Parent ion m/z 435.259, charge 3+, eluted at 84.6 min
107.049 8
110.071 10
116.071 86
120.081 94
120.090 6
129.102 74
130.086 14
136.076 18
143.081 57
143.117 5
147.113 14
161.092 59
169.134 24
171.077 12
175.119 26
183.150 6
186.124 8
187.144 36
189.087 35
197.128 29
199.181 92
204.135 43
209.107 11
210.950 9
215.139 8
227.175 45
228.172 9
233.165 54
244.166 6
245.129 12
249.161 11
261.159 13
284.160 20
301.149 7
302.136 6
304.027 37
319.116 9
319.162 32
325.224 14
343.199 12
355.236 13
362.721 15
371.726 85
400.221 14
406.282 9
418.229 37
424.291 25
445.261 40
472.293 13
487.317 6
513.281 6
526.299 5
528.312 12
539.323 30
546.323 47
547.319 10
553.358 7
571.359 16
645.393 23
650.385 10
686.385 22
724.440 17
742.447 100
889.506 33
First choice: STLIFPVKVDGK [firm, 99%]
Mods: none; From protein: Large ribosomal subunit protein bL25 (rplY, A0AAI8MLH2); Organism: Helicobacter cinaedi; Precursor neutral mass: 1302.755 Da; Residues the ladder does not order: S1-T2
Ions assigned: 120.081 = imm F | 129.102 = y1-H2O | 130.086 = y1-NH3 | 147.113 = y1 | 161.092 = a2 | 169.134 = internal PV-CO | 171.077 = b2-H2O | 186.124 = y2-H2O | 187.144 = internal TL-CO | 189.087 = b2 | 197.128 = internal PV | 199.181 = internal LI-CO | 204.135 = y2 | 215.139 = internal TL | 227.175 = internal LI | 228.172 = internal VK | 233.165 = internal IF-CO | 245.129 = internal FP | 261.159 = internal IF | 284.160 = b3-H2O | 301.149 = y3-H2O | 302.136 = y3-NH3 | 319.162 = y3 | 325.224 = internal PVK | 343.199 = internal KVD | 362.721 = y7-H2O++ | 371.726 = y7++ | 400.221 = y4-H2O | 418.229 = y4 | 424.291 = internal PVKV | 445.261 = y8++ | 472.293 = internal FPVK | 528.312 = y5-H2O | 546.323 = y5 | 645.393 = y6 | 724.440 = y7-H2O | 742.447 = y7 | 889.506 = y8

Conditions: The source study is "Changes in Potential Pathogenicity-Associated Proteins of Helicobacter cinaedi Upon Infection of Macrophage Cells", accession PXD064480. Sample source (organism): Helicobacter cinaedi CCUG 18818 = ATCC BAA-847. Proteins were subjected to digestion with trypsin. The mass spectrometer was Q Exactive HF.